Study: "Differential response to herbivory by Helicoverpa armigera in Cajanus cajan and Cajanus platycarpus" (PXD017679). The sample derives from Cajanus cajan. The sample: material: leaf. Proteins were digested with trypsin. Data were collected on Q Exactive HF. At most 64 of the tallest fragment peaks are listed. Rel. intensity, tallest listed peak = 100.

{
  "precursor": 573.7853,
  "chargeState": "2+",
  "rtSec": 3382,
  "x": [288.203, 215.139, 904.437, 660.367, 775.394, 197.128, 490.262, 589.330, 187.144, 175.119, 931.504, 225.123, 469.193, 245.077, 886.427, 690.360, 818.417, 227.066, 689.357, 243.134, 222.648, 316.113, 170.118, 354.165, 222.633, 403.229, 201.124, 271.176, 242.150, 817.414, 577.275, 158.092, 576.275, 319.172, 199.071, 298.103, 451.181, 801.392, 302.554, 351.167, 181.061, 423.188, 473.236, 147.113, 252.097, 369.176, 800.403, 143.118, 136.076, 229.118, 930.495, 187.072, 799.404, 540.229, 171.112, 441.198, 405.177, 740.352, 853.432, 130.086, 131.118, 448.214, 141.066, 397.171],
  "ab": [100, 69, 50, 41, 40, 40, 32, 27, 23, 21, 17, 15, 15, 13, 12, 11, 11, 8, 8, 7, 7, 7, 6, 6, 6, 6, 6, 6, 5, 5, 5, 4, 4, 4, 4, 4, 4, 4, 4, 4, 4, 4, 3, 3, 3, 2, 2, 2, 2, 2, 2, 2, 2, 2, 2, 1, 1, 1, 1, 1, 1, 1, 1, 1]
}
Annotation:
AV-CO internal: 143.118
y1-NH3+: 158.092
AV internal: 171.112
y1+: 175.119
DA internal: 187.072
DL-CO internal: 201.124
a2+: 215.139
b2-H2O+: 225.123
ED-H2O internal: 227.066
DL internal: 229.118
b2+: 243.134
ED internal: 245.077
y2-NH3+: 271.176
y2+: 288.203
EDA-H2O internal: 298.103
EDA internal: 316.113
b3-H2O+: 354.165
y3+: 403.229
b4-H2O+: 469.193
y4-NH3+: 473.236
y4+: 490.262
b5-H2O+: 540.229
y5+: 589.330
y6+: 660.367
y7+: 775.394
y8-H2O+: 886.427
y8+: 904.437
Proposed sequence: EIEDAVSDLR, probability 0.99
PTMs: none
Mass error: -0.3 ppm
Intensity explained: 71%
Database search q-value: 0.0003
Stretches of unproven order: E1-I2